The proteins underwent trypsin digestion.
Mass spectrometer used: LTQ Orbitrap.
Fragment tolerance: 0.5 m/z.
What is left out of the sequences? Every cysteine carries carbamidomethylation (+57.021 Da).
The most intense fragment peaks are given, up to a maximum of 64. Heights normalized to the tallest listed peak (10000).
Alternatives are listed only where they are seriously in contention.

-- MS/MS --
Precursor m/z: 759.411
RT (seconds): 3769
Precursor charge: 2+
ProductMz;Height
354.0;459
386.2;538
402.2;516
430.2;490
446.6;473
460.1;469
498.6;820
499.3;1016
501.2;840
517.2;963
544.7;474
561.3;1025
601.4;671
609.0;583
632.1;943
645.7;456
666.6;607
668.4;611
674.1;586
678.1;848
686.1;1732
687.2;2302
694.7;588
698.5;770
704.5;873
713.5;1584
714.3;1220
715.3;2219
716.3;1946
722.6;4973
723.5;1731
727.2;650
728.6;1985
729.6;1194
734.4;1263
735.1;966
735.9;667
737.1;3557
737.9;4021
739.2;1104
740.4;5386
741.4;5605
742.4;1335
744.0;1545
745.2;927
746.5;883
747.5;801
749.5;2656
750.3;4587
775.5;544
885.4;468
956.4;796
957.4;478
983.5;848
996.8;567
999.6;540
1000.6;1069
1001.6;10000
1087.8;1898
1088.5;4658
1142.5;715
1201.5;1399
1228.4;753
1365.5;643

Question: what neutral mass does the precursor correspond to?
(m/z − 1.00728) × 2 = 1516.807 Da.

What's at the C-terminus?
Lysine (K).

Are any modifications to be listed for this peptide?
Affirmative: a heavy SILAC label on K15.

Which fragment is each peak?
y4 460.1
y5 561.3
y7 775.5
y9 1001.6
y9 2+ 501.2
y10 1088.5
y10 2+ 544.7
y11 1201.5
y11 2+ 601.4
b5 430.2
b6 517.2
b13 1228.4
b14 1365.5
y3-NH3 386.2
y9-H2O 983.5
b6-H2O 499.3
a5 402.2
precursor-H2O 2+ 750.3

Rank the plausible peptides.
AGGMLSPETLTGIHK(+6.02)
Match confidence: almost certain

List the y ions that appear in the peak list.
y4, y5, y7, y9, y10 and y11.

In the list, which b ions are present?
b5, b6, b13 and b14.

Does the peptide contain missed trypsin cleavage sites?
None present.